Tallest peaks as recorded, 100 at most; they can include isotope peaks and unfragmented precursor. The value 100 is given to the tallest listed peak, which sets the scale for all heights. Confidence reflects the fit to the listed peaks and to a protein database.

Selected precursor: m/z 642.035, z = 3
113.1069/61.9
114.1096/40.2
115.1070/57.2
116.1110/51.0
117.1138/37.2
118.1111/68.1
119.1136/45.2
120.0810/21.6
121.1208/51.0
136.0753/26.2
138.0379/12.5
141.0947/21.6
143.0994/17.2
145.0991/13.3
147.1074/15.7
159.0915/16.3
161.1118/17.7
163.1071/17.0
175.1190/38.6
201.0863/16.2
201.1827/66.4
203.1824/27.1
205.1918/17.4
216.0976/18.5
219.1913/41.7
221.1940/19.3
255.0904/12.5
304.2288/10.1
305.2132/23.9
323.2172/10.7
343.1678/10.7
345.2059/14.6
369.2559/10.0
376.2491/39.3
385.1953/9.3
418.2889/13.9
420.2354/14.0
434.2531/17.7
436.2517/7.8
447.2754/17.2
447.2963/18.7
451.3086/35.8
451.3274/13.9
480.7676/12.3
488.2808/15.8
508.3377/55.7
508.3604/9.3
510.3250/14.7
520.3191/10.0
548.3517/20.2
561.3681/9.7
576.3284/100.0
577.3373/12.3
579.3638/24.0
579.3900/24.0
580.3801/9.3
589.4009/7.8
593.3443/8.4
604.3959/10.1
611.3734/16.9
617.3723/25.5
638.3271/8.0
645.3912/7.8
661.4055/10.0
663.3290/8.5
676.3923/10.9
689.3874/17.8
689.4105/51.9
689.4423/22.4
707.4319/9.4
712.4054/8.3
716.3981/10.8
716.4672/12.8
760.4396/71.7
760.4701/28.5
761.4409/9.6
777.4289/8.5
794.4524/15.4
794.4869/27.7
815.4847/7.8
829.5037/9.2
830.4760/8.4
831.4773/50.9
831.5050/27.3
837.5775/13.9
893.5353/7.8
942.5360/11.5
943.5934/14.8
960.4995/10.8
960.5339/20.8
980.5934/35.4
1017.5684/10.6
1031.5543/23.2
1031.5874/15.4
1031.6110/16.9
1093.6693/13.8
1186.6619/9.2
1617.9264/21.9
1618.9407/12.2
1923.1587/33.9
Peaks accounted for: 451.3086 (y1 +K(+304.21)), 508.3377 (y2 +G), 579.3638 (y3 +A), 707.4319 (y4 +Q), 794.4524 (y5 +S), 893.5353 (y6 +V), 447.2754 (y6²⁺), 376.2491 (b1 +(+304.21)-A), 576.3284 (b3 +AE), 689.4105 (b4 +L), 760.4396 (b5 +A), 831.4773 (b6 +A), 960.5339 (b7 +E), 1031.5543 (b8 +A), 561.3681 (y3-H2O), 777.4289 (y5-NH3), 942.5360 (b7-H2O), 305.2132 (cleaved tag), 113.1069 (reporter ion), 114.1096 (reporter ion), 115.1070 (reporter ion), 116.1110 (reporter ion), 117.1138 (reporter ion), 118.1111 (reporter ion), 119.1136 (reporter ion), 121.1208 (reporter ion), 577.3373 (b3 13C), 761.4409 (b5 13C)
Peptide: (+304.21)-AAELAAEAVSQAGK(+304.21) 99%
PTMs: an iTRAQ 8-plex tag on the N-terminus and an iTRAQ 8-plex tag on K14
Elemental formula: C69[13C]14H142N22[15N]2O27
Calculated monoisotopic mass: 1923.0887 Da
Matched intensity: 46%
Bond coverage: 12 of 13
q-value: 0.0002
Observed mass: 1923.083 Da

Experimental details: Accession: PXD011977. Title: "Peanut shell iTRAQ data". The sample analysed here came from Arachis hypogaea. Protease used: trypsin. Spectrometer: TripleTOF 5600.